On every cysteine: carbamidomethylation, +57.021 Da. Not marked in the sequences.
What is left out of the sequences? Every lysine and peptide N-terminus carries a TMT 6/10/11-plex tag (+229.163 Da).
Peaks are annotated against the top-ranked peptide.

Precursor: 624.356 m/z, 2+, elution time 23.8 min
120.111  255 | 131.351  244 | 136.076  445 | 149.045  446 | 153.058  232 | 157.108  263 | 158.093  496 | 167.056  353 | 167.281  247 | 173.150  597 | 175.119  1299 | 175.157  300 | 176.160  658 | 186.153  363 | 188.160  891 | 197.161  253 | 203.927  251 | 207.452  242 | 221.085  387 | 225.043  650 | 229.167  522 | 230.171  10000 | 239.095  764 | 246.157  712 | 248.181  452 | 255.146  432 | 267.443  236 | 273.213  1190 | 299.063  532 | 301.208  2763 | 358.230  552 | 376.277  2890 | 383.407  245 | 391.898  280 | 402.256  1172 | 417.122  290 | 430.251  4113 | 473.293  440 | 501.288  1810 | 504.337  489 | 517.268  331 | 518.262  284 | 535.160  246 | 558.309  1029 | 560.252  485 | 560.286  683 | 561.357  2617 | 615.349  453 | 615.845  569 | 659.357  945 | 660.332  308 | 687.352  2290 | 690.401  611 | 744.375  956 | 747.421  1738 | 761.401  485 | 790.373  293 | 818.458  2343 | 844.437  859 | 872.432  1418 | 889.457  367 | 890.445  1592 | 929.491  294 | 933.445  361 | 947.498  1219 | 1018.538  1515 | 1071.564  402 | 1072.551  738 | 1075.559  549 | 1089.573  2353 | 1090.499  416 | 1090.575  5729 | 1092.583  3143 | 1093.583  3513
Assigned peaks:
- y1 +K, 376.277
- y2 +Q, 504.337
- y3 +G, 561.357
- y4 +E, 690.401
- y5 +G, 747.421
- y6 +A, 818.458
- y7 +E, 947.498
- b1 +A, 301.208
- b2 +E, 430.251
- b3 +A, 501.288
- b4 +G, 558.309
- b5 +E, 687.352
- b6 +G, 744.375
- b7 +Q, 872.432
- y7-H2O, 929.491
- a1, 273.213
- a2, 402.256
- a3, 473.293
- a5, 659.357
- a7, 844.437
- parent-H2O^2, 615.349
- parent-NH3^2, 615.845
- whole tag, 230.171
Possible identities: {"AEAGEGQK": "99%"}
Calculated monoisotopic mass: 1246.6923 Da; Explained intensity: 53%; Backbone bonds with an ion: 7 of 7; From protein: Pyridoxal kinase (Pdxk, Q8K183); Taxon: Mus musculus; Precursor neutral mass: 1246.697 Da

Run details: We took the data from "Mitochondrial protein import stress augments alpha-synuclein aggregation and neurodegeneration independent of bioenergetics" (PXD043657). This sample is of Mus musculus origin. Recorded for this sample: material: spinal cord, Triton X-100 insoluble fraction; extract: 0.5% Triton X-100 insoluble fraction. Cleaved with trypsin. Acquisition was done on Orbitrap Fusion Lumos.